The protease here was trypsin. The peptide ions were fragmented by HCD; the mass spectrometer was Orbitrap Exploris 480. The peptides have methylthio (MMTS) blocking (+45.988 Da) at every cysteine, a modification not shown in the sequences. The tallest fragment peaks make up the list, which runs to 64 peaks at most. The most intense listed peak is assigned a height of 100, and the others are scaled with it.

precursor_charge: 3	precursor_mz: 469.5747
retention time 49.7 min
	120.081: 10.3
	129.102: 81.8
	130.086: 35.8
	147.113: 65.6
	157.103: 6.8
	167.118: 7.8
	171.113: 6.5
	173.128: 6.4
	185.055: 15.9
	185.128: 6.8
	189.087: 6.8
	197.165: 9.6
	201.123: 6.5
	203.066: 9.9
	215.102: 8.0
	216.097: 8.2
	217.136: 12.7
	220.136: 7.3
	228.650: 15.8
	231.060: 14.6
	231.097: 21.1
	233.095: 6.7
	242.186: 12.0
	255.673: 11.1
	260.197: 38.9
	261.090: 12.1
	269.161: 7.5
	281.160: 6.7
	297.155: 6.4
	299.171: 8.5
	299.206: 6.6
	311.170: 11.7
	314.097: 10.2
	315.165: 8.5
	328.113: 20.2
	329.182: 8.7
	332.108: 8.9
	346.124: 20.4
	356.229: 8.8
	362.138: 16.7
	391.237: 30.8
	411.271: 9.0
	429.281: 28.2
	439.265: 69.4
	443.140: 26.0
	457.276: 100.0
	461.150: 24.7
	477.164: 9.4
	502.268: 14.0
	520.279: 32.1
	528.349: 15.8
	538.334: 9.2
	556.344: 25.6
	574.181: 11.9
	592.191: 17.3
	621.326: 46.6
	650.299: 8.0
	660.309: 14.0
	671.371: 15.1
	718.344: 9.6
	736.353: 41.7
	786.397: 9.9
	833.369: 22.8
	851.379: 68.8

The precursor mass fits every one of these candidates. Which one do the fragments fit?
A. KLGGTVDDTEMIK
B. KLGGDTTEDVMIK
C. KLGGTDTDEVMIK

Final answer: A, KLGGTVDDTEMIK. The b and y ions that match come to 15 for A, 6 for B and 7 for C.

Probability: 90%
Assigned peaks:
| m/z | ion |
|---|---|
| 129.102 | y1-H2O |
| 130.086 | y1-NH3 |
| 147.113 | y1 |
| 171.113 | internal LG |
| 173.128 | internal TV-CO |
| 201.123 | internal TV |
| 203.066 | internal DD-CO |
| 215.102 | internal VD |
| 216.097 | internal GGT |
| 220.136 | b5-H2O(2+) |
| 231.060 | internal DD |
| 231.097 | internal TE |
| 233.095 | internal EM-CO |
| 242.186 | b2 |
| 260.197 | y2 |
| 261.090 | internal EM |
| 299.206 | b3 |
| 311.170 | y5(2+) |
| 314.097 | internal DDT-H2O |
| 315.165 | internal GGTV |
| 328.113 | internal DTE-H2O |
| 329.182 | internal LGGT |
| 332.108 | internal DDT |
| 346.124 | internal DTE |
| 356.229 | b4 |
| 362.138 | internal TEM |
| 391.237 | y3 |
| 429.281 | a5 |
| 439.265 | b5-H2O |
| 457.276 | b5 |
| 461.150 | internal DDTE |
| 477.164 | internal DTEM |
| 502.268 | y4-H2O |
| 520.279 | y4 |
| 528.349 | a6 |
| 538.334 | b6-H2O |
| 556.344 | b6 |
| 621.326 | y5 |
| 671.371 | b7 |
| 718.344 | y6-H2O |
| 736.353 | y6 |
| 786.397 | b8 |
| 833.369 | y7-H2O |
| 851.379 | y7 |